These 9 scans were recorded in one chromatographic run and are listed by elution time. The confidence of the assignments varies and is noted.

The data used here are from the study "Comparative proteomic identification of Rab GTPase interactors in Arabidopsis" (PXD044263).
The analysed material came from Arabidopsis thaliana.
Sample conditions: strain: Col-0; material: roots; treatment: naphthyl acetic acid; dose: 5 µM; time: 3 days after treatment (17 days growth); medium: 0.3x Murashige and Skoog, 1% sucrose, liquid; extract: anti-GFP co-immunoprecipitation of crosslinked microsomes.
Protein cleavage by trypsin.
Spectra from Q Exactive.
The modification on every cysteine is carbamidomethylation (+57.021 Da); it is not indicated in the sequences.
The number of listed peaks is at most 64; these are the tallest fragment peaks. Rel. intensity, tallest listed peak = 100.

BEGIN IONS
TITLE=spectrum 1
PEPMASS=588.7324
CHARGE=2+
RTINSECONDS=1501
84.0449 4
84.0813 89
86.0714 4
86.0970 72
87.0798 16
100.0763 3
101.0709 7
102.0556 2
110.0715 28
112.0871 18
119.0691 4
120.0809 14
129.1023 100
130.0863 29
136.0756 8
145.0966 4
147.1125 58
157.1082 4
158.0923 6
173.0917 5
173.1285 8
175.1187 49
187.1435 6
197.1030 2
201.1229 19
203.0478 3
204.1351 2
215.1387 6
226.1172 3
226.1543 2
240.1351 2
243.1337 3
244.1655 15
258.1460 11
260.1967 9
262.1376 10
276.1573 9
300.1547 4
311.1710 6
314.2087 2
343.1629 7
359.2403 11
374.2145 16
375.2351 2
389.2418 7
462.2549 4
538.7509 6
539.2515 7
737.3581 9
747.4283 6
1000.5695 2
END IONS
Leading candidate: no peptide assigned

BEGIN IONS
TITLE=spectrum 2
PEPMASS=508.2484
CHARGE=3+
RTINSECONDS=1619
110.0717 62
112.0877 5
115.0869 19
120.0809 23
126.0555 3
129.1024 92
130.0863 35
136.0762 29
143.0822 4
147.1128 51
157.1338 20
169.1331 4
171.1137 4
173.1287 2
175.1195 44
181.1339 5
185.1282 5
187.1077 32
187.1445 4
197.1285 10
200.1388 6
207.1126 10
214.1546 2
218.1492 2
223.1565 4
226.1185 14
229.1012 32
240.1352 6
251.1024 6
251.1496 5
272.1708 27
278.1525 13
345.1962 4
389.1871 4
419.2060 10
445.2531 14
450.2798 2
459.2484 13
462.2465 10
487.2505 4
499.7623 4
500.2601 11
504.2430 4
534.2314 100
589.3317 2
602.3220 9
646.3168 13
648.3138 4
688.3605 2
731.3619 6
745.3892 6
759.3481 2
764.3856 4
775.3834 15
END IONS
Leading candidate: none found

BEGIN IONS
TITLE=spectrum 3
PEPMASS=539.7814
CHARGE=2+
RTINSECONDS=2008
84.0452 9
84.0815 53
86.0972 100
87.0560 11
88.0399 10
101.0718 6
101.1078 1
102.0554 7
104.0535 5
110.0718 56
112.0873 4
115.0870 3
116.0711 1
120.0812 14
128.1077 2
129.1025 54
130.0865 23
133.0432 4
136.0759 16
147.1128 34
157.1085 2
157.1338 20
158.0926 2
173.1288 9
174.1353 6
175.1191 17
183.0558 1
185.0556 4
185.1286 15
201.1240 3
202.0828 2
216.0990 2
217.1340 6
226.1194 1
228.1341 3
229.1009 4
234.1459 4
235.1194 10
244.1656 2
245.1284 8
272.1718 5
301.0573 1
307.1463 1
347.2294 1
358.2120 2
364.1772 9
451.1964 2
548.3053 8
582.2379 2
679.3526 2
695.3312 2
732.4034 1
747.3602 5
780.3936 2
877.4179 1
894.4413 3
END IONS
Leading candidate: LANTMSNSLK
Posterior probability: 90%
Peak annotations: immonium K-NH3 = 84.0815, immonium L/I = 86.0972, immonium N = 87.0560, immonium K = 101.1078, immonium M = 104.0535, y1-H2O = 129.1025, y1-NH3 = 130.0865, y1 = 147.1128, a2 = 157.1338, b2 = 185.1286, y3 = 347.2294, y5 = 548.3053, y6 = 679.3526, y7 = 780.3936, y8-NH3 = 877.4179, y8 = 894.4413

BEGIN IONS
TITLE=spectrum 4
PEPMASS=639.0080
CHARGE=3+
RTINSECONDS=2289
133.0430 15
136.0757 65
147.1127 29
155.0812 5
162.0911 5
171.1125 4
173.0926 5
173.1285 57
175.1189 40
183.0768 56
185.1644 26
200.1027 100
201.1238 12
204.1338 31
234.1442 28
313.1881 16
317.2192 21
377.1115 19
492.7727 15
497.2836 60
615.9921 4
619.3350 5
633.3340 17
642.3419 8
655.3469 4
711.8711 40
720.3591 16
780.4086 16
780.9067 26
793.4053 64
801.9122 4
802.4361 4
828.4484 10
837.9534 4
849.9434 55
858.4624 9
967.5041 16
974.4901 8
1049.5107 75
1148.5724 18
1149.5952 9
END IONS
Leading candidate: AQLYNANRPAYRPPAGR
Posterior probability: 90%
Peak annotations: immonium Y = 136.0757, y1 = 175.1189, b2-NH3 = 183.0768, b2 = 200.1027, b3 = 313.1881, y9(2+) = 492.7727, y5 = 497.2836, y11-NH3(2+) = 619.3350, precursor-NH3(3+) = 633.3340, y13-NH3(2+) = 711.8711, y14-NH3(2+) = 793.4053, y14(2+) = 801.9122, y15-NH3(2+) = 849.9434, y15(2+) = 858.4624, y9-NH3 = 967.5041

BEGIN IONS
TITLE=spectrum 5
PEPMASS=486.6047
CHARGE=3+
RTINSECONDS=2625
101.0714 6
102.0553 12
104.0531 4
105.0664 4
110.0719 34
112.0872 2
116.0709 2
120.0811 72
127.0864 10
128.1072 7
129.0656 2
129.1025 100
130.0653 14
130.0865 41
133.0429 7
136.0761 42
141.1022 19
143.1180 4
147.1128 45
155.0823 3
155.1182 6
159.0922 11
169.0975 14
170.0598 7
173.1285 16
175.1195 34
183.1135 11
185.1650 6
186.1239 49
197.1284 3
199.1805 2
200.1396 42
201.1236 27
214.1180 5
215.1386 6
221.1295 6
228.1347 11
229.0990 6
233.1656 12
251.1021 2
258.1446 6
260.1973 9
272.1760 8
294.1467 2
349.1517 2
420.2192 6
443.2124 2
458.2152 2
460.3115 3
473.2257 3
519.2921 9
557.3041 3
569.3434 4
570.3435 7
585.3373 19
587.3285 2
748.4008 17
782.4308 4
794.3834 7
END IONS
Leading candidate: none found

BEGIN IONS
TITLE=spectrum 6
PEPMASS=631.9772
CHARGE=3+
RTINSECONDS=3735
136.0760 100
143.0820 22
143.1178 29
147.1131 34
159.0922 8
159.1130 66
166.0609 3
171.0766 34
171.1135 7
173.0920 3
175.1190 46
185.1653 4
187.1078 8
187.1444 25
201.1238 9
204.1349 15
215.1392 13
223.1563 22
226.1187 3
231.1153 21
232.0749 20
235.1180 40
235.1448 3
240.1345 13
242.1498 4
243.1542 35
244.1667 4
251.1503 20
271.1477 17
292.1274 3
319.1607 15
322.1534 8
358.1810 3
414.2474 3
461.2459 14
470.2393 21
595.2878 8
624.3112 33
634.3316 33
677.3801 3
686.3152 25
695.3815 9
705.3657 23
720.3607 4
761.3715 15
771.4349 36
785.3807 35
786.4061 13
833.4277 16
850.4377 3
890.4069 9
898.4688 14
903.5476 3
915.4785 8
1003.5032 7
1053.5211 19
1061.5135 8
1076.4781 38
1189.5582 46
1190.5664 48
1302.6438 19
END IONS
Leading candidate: no confident match

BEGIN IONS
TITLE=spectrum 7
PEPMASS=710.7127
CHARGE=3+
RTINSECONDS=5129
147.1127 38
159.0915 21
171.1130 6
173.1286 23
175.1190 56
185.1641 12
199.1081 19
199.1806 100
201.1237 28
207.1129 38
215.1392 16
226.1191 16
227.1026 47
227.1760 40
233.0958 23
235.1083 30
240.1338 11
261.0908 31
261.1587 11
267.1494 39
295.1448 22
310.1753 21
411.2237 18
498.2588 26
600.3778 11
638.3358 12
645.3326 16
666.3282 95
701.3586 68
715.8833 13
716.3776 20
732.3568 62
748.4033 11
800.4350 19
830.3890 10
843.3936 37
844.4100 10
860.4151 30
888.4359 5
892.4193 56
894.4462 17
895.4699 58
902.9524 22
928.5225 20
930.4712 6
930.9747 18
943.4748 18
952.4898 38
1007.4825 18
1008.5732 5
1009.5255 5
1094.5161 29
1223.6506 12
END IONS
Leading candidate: none found

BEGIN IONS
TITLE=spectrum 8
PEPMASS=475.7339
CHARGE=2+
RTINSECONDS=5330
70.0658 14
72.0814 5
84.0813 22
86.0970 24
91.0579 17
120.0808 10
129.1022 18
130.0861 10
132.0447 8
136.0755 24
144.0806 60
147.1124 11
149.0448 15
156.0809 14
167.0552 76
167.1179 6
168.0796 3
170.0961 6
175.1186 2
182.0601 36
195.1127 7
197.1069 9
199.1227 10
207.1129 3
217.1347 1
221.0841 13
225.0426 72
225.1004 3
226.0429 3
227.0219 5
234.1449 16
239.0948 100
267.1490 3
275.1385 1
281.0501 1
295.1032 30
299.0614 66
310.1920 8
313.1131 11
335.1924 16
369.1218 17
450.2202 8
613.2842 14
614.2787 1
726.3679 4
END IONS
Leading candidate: not identified

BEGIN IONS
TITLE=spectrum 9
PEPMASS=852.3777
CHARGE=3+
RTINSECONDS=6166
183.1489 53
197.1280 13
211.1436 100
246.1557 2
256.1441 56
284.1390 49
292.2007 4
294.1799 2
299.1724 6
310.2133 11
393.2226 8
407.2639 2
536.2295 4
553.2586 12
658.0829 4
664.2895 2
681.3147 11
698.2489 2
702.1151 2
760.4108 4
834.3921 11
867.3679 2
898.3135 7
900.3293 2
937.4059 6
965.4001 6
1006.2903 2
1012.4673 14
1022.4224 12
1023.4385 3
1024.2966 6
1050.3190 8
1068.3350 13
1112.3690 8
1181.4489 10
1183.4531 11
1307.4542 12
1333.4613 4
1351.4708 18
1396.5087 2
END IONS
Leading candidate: no confident match